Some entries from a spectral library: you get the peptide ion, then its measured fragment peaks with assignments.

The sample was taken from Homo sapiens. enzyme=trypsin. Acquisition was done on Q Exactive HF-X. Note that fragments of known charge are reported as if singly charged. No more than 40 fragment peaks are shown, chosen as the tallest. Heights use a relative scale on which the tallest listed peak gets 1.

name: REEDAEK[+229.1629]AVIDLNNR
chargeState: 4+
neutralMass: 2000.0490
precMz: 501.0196
mass_to_charge: [102.055, 110.072, 158.093, 175.119, 201.124, 229.119, 230.171, 272.136, 289.163, 313.245, 330.271, 369.153, 376.276, 386.179, 386.261, 403.206, 415.195, 429.303, 469.302, 473.329, 487.309, 516.290, 530.222, 558.346, 601.259, 631.318, 730.302, 744.402, 843.470, 1042.542, 1059.566, 1070.536, 1087.561, 1113.581, 1130.603, 1140.576, 1158.598, 1229.672, 1257.666, 1396.675]
rel: [0.135, 0.053, 0.046, 0.166, 0.088, 0.056, 0.653, 0.065, 0.042, 0.041, 0.088, 0.042, 0.057, 0.070, 0.045, 0.137, 0.052, 0.044, 0.060, 0.037, 0.069, 0.378, 0.368, 0.051, 0.216, 0.399, 0.073, 0.272, 0.039, 0.043, 0.301, 0.055, 1.000, 0.054, 0.661, 0.056, 0.728, 0.211, 0.144, 0.052]
annotation: ["imm. E", null, "y1-NH3", "y1", "ID-CO internal", "ID internal", "tag ion", "y2-NH3", "y2", null, null, null, null, "y3-NH3", null, "y3", "b3", "K[+229.1629]A internal", "EK[+229.1629]-H2O internal", null, "EK[+229.1629] internal", "y4", "b4", "AEK[+229.1629] internal", "b5", "y5", "b6", "y6", "y7", null, "a7", "b7-NH3", "b7", null, "a8", null, "b8", "a9", "b9", null]
Conf.: confident

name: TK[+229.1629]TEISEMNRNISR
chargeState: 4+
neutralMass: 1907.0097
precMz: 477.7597
mass_to_charge: [102.055, 110.071, 119.082, 157.126, 158.093, 175.119, 185.093, 189.087, 197.129, 203.103, 214.418, 215.140, 216.163, 217.083, 230.171, 231.098, 262.152, 288.204, 313.244, 386.261, 441.303, 459.314, 489.279, 542.352, 560.362, 689.405, 742.397, 873.439, 890.464, 1019.507, 1088.520, 1089.512, 1106.540, 1143.644, 1201.609, 1219.624, 1330.656, 1348.667, 1431.895, 1449.718]
rel: [0.225, 0.096, 0.079, 0.242, 0.092, 0.372, 0.083, 0.131, 0.071, 0.208, 0.080, 0.103, 0.136, 0.129, 1.000, 0.200, 0.109, 0.103, 0.222, 0.325, 0.089, 0.666, 0.093, 0.195, 0.151, 0.124, 0.157, 0.125, 0.227, 0.161, 0.106, 0.175, 0.930, 0.074, 0.088, 0.735, 0.131, 0.186, 0.183, 0.151]
annotation: ["imm. E", null, null, null, "y1-NH3", "y1", null, "SE-CO internal", null, "TE-CO internal", null, null, null, "SE internal", "tag ion", "TE internal", "y2", null, null, null, "b2-H2O", "b2", "y4", "b3-H2O", "b3", "b4", "y6-NH3", "y7-NH3", "y7", "y8", "y9-H2O", "y9-NH3", "y9", null, "y10-H2O", "y10", "y11-H2O", "y11", null, "y12"]
Conf.: confident